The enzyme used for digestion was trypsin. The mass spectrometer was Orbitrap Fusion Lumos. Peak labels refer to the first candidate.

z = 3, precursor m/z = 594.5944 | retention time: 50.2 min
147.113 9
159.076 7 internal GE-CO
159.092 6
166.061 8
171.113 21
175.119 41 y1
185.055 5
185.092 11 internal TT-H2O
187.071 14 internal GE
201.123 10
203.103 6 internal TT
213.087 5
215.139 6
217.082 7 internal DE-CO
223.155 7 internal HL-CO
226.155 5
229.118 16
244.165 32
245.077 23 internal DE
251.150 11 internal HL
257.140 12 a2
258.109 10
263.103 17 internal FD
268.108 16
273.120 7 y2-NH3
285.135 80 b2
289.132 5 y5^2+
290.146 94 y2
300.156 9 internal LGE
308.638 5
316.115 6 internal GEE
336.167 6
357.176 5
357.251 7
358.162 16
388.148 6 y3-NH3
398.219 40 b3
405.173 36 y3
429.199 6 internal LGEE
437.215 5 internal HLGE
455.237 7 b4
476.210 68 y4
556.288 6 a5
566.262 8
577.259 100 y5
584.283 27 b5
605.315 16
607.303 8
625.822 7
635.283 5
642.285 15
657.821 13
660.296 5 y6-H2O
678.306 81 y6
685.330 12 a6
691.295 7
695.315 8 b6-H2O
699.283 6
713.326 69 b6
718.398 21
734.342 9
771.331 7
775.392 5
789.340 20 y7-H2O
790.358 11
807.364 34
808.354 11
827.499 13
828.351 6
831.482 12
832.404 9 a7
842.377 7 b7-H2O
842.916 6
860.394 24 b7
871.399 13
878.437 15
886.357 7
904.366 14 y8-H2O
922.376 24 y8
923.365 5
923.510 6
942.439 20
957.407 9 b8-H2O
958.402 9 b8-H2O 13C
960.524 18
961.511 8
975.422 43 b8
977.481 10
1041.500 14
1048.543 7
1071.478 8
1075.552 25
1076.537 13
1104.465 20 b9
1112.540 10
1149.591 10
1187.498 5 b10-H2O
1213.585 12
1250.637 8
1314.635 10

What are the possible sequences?
FHLGEEFDETTADDR
Probability correct: 99%
Probable co-eluting peptide: VADALTTAVAHM(+15.99)DDLPK [z=3] - y1 147.11, b2 171.11, y2 244.17, b4 357.18, y3 357.25, y6 734.34, y7 871.40, y8 942.44, y9 1041.50, y10 1112.54, y11 1213.59, y12 1314.64